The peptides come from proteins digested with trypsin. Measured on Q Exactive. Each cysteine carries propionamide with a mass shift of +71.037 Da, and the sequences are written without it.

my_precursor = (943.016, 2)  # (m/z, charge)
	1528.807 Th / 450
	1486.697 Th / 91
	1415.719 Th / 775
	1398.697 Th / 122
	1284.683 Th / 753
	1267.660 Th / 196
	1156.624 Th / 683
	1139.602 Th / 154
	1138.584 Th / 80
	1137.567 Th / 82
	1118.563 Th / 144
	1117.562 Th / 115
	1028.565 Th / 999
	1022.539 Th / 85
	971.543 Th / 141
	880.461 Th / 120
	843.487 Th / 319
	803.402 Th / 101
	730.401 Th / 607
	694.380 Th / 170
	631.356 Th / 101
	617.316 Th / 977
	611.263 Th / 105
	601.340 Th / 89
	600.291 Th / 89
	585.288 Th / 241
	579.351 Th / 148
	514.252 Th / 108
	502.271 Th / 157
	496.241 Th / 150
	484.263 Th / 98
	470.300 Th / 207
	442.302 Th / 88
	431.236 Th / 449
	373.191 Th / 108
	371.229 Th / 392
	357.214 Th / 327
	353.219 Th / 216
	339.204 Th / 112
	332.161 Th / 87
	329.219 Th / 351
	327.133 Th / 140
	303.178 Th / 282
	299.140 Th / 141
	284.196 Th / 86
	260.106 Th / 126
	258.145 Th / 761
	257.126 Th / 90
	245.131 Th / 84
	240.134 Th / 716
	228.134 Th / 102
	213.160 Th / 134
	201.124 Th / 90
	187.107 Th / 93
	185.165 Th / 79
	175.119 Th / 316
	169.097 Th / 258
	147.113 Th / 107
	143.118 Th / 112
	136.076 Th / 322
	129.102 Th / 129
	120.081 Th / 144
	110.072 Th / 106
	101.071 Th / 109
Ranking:
1. VSAVLMQQGQLIWQQR (50%)
2. VSAVLMQQGQIIWQQR (50%)
Mass alone cannot separate the I and L versions.
Observed mass: 1884.017 Da
Peak annotations under the best match: 101.071 [Imm-Q]; 169.097 [b2-H2O]; 175.119 [y1]; 185.165 [int VL-CO]; 187.107 [b2]; 213.160 [int VL]; 240.134 [b3-H2O]; 245.131 [int LM]; 257.126 [int QQ]; 258.145 [b3]; 260.106 [int MQ]; 284.196 [int AVL]; 303.178 [y2]; 329.219 [a4]; 339.204 [b4-H2O]; 357.214 [b4]; 371.229 [int SAVL]; 373.191 [int LMQ]; 431.236 [y3]; 442.302 [a5]; 470.300 [b5]; 600.291 [y4-NH3]; 601.340 [b6]; 617.316 [y4]; 730.401 [y5]; 843.487 [y6]; 971.543 [y7]; 1028.565 [y8]; 1138.584 [b11-NH3]; 1139.602 [y9-NH3]; 1156.624 [y9]; 1267.660 [y10-NH3]; 1284.683 [y10]; 1398.697 [y11-NH3]; 1415.719 [y11]; 1528.807 [y12]